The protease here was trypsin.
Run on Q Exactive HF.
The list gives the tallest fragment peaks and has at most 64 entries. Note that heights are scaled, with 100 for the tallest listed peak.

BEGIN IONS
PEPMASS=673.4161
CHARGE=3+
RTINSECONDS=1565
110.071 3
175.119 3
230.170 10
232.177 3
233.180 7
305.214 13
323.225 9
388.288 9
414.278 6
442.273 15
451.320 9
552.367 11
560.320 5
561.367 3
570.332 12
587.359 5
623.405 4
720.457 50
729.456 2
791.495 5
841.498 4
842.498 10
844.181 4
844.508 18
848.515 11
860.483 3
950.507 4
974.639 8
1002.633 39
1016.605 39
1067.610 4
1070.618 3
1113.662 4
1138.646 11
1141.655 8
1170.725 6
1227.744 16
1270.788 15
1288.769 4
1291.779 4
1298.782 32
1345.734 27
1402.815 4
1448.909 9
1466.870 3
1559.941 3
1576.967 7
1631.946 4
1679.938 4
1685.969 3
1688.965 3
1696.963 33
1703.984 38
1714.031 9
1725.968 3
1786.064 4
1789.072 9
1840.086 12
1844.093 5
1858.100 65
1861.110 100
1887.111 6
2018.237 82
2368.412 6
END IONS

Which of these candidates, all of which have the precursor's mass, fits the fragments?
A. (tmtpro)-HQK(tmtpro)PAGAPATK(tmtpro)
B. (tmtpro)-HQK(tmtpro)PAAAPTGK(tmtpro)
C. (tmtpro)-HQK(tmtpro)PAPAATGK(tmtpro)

A ((tmtpro)-HQK(tmtpro)PAGAPATK(tmtpro)). A count of matched b and y ions gives 16 for A, 9 for B and 9 for C.

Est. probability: 0.99
Marked peaks: 110.071 is imm H; 305.214 is whole tag; 414.278 is a1; 442.273 is b1; 451.320 is y1; 552.367 is y2; 570.332 is b2; 623.405 is y3; 720.457 is y4; 729.456 is internal QK(tmtpro)PA; 791.495 is y5; 848.515 is y6; 974.639 is a3; 1002.633 is b3; 1016.605 is y8; 1170.725 is b5; 1227.744 is b6; 1270.788 is a7; 1298.782 is b7; 1448.909 is y9; 1466.870 is b9; 1559.941 is y10-NH3; 1576.967 is y10; 2018.237 is p